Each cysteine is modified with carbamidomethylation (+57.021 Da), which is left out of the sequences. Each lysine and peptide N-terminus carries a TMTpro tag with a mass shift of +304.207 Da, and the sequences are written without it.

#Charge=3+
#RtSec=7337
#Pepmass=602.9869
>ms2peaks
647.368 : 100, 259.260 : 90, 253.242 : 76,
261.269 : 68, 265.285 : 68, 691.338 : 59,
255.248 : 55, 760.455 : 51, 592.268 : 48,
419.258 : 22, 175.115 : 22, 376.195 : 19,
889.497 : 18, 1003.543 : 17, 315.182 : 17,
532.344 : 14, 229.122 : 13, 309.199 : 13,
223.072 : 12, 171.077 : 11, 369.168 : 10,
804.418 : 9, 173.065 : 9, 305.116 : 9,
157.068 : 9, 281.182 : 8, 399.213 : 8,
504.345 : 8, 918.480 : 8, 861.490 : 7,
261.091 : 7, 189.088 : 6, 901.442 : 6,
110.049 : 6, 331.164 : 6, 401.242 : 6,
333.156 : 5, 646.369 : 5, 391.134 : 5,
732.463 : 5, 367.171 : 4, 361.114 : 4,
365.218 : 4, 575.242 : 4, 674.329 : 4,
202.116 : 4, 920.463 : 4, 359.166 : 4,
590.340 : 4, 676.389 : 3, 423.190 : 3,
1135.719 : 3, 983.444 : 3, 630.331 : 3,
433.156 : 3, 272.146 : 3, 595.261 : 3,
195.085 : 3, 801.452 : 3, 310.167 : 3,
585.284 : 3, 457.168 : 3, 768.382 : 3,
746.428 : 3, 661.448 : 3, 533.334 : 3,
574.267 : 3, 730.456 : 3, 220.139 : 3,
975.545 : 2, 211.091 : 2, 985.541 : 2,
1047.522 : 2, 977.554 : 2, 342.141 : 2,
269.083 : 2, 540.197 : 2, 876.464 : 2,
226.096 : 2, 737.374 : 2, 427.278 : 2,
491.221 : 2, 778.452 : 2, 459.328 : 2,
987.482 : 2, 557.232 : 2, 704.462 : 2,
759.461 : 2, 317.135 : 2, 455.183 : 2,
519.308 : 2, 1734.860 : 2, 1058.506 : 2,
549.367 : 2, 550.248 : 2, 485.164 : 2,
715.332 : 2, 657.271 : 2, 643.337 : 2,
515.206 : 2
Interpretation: NLDLENLVTDSNR
Estimated confidence: firm
Molecular formula: C69[13C]7H128N20[15N]2O28; Monoisotopic mass: 1805.9444 Da; Error: -3.1 ppm; Matched intensity: 37%; Backbone bonds with an ion: 10 of 12; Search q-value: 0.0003; Source protein: Coatomer subunit gamma (Copg1, G3HID3); Organism: Cricetulus griseus; Peptide ends: one end was not made by the enzyme
Labelled peaks: 647.368 = b3, 691.338 = y6, 760.455 = b4, 592.268 = y5, 419.258 = b1, 376.195 = y3, 889.497 = b5, 1003.543 = b6, 532.344 = b2, 804.418 = y7, 504.345 = a2, 918.480 = y8, 901.442 = y8-NH3, 732.463 = a4, 575.242 = y5-NH3, 359.166 = y3-NH3, 574.267 = y5-H2O, 975.545 = a6, 985.541 = b6-H2O, 1047.522 = y9, 491.221 = y4

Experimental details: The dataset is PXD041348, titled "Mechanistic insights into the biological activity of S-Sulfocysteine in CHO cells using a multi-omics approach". Sample organism: Cricetulus griseus. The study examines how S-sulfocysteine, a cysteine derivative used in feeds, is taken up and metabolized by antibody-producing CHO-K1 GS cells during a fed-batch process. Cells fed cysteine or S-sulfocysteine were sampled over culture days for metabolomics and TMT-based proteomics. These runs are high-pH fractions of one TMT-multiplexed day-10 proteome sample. Sample details: run type: fraction series; strain: CHO-K1 GS; material: cells; extract: tryptic peptides, high pH reversed-phase fraction; fraction: fraction 2. Peptides were generated by digestion with trypsin. Instrument = timsTOF Pro.